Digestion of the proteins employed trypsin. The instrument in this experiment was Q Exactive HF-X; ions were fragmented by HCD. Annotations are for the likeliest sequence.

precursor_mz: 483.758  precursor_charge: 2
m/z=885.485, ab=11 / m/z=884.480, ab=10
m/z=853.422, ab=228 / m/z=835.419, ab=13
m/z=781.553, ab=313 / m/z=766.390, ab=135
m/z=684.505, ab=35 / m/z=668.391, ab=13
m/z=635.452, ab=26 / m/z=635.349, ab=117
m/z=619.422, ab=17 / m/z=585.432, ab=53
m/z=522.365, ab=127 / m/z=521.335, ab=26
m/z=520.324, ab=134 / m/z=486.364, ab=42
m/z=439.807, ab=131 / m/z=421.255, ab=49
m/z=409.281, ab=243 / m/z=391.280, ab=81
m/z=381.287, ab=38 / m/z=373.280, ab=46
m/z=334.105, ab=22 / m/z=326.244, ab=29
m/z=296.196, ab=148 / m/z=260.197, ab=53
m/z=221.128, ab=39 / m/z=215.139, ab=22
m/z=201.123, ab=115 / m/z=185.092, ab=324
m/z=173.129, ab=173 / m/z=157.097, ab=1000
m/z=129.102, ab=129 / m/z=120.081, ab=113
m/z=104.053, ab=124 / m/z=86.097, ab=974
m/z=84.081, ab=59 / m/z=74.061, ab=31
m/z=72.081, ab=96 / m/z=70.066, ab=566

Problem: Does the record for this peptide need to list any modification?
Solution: Nope.

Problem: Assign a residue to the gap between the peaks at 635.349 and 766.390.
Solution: The two peaks differ by 131.041; this matches methionine (M), residue mass 131.040.

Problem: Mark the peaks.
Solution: 72.081 is immonium V; 86.097 is immonium L/I; 104.053 is immonium M; 120.081 is immonium F; 173.129 is a2; 201.123 is b2; 334.105 is int(SMD); 421.255 is y3; 520.324 is y4; 635.349 is y5; 766.390 is y6; 835.419 is y7-18; 853.422 is y7

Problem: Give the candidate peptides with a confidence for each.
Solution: ISMDVFVR (confident, 99%)
Likely co-fragmented peptide: SPPVVLILK [z=2] - 185.092 is b2; 260.197 is y2; 373.280 is y3; 486.364 is y4; 585.432 is y5; 684.505 is y6; 781.553 is y7